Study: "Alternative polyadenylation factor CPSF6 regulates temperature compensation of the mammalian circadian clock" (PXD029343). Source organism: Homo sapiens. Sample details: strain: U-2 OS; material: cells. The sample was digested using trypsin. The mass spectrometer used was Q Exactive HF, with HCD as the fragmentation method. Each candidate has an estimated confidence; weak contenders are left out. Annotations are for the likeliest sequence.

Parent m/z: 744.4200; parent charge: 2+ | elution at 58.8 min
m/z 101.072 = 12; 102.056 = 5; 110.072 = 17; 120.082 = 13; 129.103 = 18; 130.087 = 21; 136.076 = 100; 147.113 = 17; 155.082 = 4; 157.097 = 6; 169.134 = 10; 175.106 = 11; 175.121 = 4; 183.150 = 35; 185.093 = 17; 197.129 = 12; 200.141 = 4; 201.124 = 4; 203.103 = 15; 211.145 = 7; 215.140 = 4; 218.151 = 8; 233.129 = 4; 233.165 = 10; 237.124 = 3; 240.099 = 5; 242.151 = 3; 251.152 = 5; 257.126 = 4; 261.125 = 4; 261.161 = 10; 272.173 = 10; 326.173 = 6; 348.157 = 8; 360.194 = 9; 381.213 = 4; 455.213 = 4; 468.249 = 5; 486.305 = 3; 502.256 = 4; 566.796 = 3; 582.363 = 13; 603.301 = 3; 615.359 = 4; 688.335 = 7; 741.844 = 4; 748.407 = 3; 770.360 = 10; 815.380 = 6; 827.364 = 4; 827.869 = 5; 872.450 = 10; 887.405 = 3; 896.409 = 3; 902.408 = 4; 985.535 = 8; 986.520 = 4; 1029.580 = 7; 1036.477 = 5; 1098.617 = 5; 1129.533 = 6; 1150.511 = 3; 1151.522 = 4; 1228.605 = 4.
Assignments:
- 147.113: y1 +K
- 582.363: y5
- 1029.580: y9
- 197.129: b2 +PV
- 360.194: b3 +Y
- 129.103: y1-H2O
- 130.087: y1-NH3
- 169.134: a2
- 101.072: imm. Q
- 120.082: imm. F
- 136.076: imm. Y
ID: PVYVFDGKPPQLK
Match confidence: 0.50
Alternatives: none of these [0.50]
Neutral mass: 1486.825 Da